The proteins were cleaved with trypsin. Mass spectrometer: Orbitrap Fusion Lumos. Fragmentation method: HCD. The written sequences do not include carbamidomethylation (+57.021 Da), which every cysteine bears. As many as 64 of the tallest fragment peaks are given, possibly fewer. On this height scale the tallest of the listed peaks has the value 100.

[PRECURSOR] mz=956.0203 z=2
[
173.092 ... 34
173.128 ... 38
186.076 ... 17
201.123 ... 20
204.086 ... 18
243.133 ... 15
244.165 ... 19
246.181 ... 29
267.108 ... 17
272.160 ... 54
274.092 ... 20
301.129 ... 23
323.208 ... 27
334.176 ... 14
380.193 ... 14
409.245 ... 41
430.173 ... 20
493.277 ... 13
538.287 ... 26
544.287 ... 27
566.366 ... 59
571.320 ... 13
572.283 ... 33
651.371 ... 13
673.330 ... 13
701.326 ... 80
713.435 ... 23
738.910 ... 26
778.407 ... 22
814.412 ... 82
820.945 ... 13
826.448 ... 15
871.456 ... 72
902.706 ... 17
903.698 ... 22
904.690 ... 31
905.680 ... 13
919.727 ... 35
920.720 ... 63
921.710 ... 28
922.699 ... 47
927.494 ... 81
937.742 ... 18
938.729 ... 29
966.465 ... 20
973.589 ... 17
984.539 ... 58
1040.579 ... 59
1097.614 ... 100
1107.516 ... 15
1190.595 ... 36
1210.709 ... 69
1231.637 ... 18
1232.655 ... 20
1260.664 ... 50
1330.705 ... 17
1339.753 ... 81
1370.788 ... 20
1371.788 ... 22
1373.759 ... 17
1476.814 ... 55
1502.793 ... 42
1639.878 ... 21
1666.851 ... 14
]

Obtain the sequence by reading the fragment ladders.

The precursor has m/z 956.0203 and charge 2+, which gives a neutral mass of 1910.026 Da.

Here is the y series, read from the C-terminus and starting from water plus a proton (19.018):
y2 246.181: +227.163 = a gap (could be K + V, in either order)
y3 409.245: +163.064 = Y
y4 538.287: +129.042 = E
y5 651.371: +113.084 = L/I
y7 871.456: +220.085 = a gap (could be G + Y, in either order)
y8 984.539: +113.083 = L/I
y10 1210.709: +226.170 = a mass that would fit L/I + L/I
y11 1339.753: +129.044 = E
y12 1476.814: +137.061 = H
y13 1639.878: +163.064 = Y
Final y -> MH+: 271.16 = a stretch that the mass alone does not identify

Start at 1.007 (a proton) and follow the b series from the N-terminus:
b2 173.092: +172.085 = a gap (could be A + T, in either order)
b3 272.160: +99.068 = V
b5 572.283: +300.123 = a gap (could be H + Y, or N + W, in either order)
b6 701.326: +129.043 = E
b7 814.412: +113.086 = L/I
b8 927.494: +113.082 = L/I
b9 1040.579: +113.085 = L/I
b11 1260.664: +220.085 = a gap (could be G + Y, in either order)
b12 1373.759: +113.095 = L/I
b13 1502.793: +129.034 = E
Mass difference, last b ion to MH+ minus H2O: 390.23 = a stretch that the mass alone does not identify

Partial sequence: [gap 172.085]VYHELLL[gap 220.085]LEY[gap 227.163]. Read L as L or I.

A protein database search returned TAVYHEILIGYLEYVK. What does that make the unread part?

- TA: calculated 172.085, observed 172.085
- GY: calculated 220.085, observed 220.085
- VK: calculated 227.163, observed 227.163
Total: 1910.019 Da calculated, 1910.026 Da from the precursor.

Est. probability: 0.99
Fragment ions: 173.092 = b2 | 243.133 = internal-EI | 244.165 = a3 | 246.181 = y2 | 267.108 = internal-HE | 272.160 = b3 | 301.129 = internal-YH | 334.176 = internal-AVY | 380.193 = internal-HEI | 409.245 = y3 | 430.173 = internal-YHE | 493.277 = internal-HEIL | 538.287 = y4 | 544.287 = a5 | 572.283 = b5 | 651.371 = y5 | 673.330 = a6 | 701.326 = b6 | 738.910 = y12^2+ | 814.412 = b7 | 871.456 = y7 | 927.494 = b8 | 984.539 = y8 | 1040.579 = b9 | 1210.709 = y10 | 1260.664 = b11 | 1339.753 = y11 | 1373.759 = b12 | 1476.814 = y12 | 1502.793 = b13 | 1639.878 = y13